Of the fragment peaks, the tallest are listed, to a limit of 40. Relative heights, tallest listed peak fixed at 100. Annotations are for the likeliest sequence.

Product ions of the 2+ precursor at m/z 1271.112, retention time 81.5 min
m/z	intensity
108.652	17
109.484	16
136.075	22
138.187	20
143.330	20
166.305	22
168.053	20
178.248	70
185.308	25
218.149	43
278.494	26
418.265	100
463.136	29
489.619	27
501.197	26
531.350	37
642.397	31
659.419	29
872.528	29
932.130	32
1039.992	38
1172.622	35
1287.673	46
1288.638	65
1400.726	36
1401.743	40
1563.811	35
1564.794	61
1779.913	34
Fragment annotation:
- 218.149: y2+ +AK
- 418.265: y4+ +SI
- 531.350: y5+ +I
- 659.419: y6+ +Q
- 872.528: y8+ +NV
- 1172.622: y11+ +DQG
- 1287.673: y12+ +D
- 1400.726: y13+ +I
- 1563.811: y14+ +Y
- 501.197: internal-QENE
- 136.075: immonium Y
First choice: YVQENESQYIDDQGNVQISIAK
Confidence in the match: very likely, 90%
Intensity explained: 43%
Bonds covered: 9 of 21
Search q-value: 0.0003
Observed mass: 2540.209 Da
Order taken from the database: Y1-Q8, D12-G14, N15-V16, S19-I20, A21-K22

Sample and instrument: enzyme=trypsin. Spectra were acquired by HCD fragmentation.